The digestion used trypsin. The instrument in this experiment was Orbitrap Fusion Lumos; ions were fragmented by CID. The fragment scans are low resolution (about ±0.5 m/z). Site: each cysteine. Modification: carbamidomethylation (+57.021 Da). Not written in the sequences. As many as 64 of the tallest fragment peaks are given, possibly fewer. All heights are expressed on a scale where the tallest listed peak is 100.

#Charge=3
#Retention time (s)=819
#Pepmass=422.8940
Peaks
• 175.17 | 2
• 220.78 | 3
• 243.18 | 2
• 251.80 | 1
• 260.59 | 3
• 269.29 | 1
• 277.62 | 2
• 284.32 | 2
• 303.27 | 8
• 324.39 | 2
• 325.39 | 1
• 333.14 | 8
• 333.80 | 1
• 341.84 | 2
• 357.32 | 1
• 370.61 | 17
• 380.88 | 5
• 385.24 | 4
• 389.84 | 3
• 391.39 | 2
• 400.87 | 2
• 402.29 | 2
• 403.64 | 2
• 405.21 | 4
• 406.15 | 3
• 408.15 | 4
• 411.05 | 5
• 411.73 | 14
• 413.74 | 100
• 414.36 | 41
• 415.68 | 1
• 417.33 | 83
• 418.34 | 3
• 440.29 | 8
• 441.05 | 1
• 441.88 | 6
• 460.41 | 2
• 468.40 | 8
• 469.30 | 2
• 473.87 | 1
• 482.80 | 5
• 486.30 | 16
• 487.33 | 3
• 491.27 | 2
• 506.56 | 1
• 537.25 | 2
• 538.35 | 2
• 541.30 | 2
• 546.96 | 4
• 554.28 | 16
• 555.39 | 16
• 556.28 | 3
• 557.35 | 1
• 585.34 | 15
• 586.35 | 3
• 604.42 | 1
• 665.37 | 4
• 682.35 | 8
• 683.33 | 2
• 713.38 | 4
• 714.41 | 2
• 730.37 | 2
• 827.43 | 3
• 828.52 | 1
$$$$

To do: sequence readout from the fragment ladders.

The neutral mass calculated from the precursor m/z 422.8940 and charge 3+ is 1265.660 Da.

Here is the y series, read from the C-terminus and starting from water plus a proton (19.018):
y1 175.17: +156.15 = R
y2 303.27: +128.10 = K/Q
y3 440.29: +137.02 = H
y4 554.28: +113.99 = N
y5 682.35: +128.07 = K/Q
Last y -> MH+ (whole peptide): 584.32 = a stretch of undetermined residues

The b ladder begins at 1.007 (a proton) and is read from the N-terminus:
b? 385.24: +384.23 = a stretch of undetermined residues
b? 486.30: +101.06 = T
b? 585.34: +99.04 = V
b? 713.38: +128.04 = K/Q
b? 827.43: +114.05 = N
MH+ less water exceeds the last b ion by 421.23, corresponding to a stretch of undetermined residues

The steps fix [384.23 Da]TV(K/Q)NH(K/Q)R, where a mass stands for residues that they leave open.

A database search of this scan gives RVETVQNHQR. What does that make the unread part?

Gap 384.23 -> RVE (384.212)
The whole peptide comes to 1265.659 Da, against 1265.660 measured.

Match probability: 99%
Peak identities:
ion	m/z
y1+	175.17
y3++	220.78
y2+	303.27
y5-NH3++ or y5-H2O++	333.14
y5++	341.84
b3+	385.24
b7++	413.74
precursor-H2O+++	417.33
y3+	440.29
y7++	441.88
b8++	482.80
b4+	486.30
b4+ M+1	487.33
y4+	554.28
b5+	585.34
b5+ M+1	586.35
y5-NH3+	665.37
y5+	682.35
y5+ M+1	683.33
b6+	713.38
b6+ M+1	714.41
b7+	827.43
b7+ M+1	828.52